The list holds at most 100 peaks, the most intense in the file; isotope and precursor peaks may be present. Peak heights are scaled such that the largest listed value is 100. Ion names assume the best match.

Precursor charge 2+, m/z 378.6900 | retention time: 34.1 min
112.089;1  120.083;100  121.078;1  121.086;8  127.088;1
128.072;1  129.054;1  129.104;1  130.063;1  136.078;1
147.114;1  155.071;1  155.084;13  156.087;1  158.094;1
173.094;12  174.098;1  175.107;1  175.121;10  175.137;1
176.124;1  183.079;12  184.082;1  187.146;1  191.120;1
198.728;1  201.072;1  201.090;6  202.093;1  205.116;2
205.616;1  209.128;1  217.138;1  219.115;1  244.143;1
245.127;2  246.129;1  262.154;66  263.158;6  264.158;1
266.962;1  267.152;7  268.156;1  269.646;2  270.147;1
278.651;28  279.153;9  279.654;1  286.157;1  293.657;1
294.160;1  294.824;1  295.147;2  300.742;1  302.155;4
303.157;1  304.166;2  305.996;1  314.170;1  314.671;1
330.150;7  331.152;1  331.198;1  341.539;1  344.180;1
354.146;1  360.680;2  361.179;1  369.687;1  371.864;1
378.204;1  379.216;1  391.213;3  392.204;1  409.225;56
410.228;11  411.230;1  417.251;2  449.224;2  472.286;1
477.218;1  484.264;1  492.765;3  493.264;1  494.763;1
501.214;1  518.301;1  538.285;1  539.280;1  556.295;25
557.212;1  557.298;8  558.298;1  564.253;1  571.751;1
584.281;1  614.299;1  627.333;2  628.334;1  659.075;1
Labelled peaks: y1 +R at 175.121 | y2 +S at 262.154 | y3 +F at 409.225 | y4 +F at 556.295 | y4^2 at 278.651 | y5 +A at 627.333 | y5^2 at 314.170 | b2 +EA at 201.090 | y1-NH3 at 158.094 | y2-H2O at 244.143 | y2-NH3 at 245.127 | y3-H2O at 391.213 | y4-H2O at 538.285 | y4-H2O^2 at 269.646 | b2-H2O at 183.079 | b3-H2O at 330.150 | b4-H2O at 477.218 | b5-H2O at 564.253 | a2 at 173.094 | precursor-H2O^2 at 369.687 | AF-CO internal at 191.120 | AF internal at 219.115 | FF-CO internal at 267.152 | FF internal at 295.147 | imm. R-NH3 at 112.089 | imm. F at 120.083 | imm. F 13C at 121.086 | a2 13C at 174.098 | y1 13C at 176.124 | b2-H2O 13C at 184.082 | b2 13C at 202.093 | y2-NH3 13C at 246.129 | y2 13C at 263.158 | y2 13C2 at 264.158 | FF-CO internal 13C at 268.156 | y4-H2O^2 13C at 270.147 | y4^2 13C at 279.153 | y4^2 13C2 at 279.654 | y5^2 13C at 314.671 | b3-H2O 13C at 331.152 | y3 13C at 410.228 | y3 13C2 at 411.230 | y4 13C at 557.298 | y4 13C2 at 558.298 | y5 13C at 628.334
Peptide call: EAFFSR (0.99)
PTMs: none; Matched intensity: 89%; Bonds covered: 5 of 5; From protein: Zinc finger C3HC-type protein 1 (ZC3HC1, Q86WB0); Protein positions: 76-81; Taxon: Homo sapiens; Precursor neutral mass: 755.365 Da

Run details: The sample was obtained from Homo sapiens. The sample was digested using trypsin. The spectra were recorded with HCD fragmentation.